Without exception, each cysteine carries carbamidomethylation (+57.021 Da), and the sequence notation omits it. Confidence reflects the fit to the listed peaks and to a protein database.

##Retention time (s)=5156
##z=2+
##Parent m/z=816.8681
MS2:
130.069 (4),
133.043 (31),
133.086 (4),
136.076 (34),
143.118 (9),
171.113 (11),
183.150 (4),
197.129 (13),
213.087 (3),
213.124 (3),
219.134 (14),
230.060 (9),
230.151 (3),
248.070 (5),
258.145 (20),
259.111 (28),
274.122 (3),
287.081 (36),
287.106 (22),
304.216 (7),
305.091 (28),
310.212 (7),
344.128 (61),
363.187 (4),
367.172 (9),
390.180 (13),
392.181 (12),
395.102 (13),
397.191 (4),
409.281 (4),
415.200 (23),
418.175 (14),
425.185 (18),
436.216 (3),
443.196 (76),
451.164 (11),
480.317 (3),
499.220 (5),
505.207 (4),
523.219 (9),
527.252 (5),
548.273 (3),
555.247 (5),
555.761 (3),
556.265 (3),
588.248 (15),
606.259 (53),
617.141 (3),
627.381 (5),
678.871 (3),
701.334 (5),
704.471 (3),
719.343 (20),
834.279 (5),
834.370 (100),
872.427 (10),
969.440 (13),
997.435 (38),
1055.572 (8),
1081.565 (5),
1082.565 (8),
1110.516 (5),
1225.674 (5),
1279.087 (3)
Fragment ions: 133.043 (C(cam) immonium); 136.076 (Y immonium); 143.118 (internal-GL-CO); 171.113 (internal-GL); 219.134 (y2); 230.060 (internal-CS-H2O); 248.070 (internal-CS); 258.145 (y3-H2O); 259.111 (a2); 274.122 (internal-IC); 287.081 (internal-CSG-H2O); 287.106 (b2); 305.091 (internal-CSG); 344.128 (b3); 363.187 (y4); 392.181 (internal-YLD); 415.200 (a4); 418.175 (internal-ICSG); 425.185 (b4-H2O); 443.196 (b4); 505.207 (y5-H2O); 523.219 (y5); 555.247 (internal-YLDY); 588.248 (b5-H2O); 606.259 (b5); 701.334 (b6-H2O); 719.343 (b6); 834.370 (b7); 969.440 (a8); 997.435 (b8); 1110.516 (b9)
Leading candidate: [Delta:H(2)C(2)]-EMGVYLDYICSGLS
Reliability: 90%
Calculated mass: 1631.7211 Da; Precursor error: +0.3 ppm; Share of listed intensity explained: 80%; Bond coverage: 10 of 13; Measured neutral mass: 1631.722 Da; Stretches of unproven order: E1-M2, S11-G12, L13-S14

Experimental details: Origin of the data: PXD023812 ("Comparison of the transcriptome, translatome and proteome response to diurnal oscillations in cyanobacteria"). The sample comes from Synechocystis sp. PCC 6803 substr. GT-I. The sample: strain: PCC 6803 substrain GT-I; material: cells; medium: BG-11; setting: turbidostat photobioreactor, artificial day-night light regime, 7% CO2. The protease used was trypsin. The mass spectrometer used was Q Exactive HF, with HCD as the fragmentation method.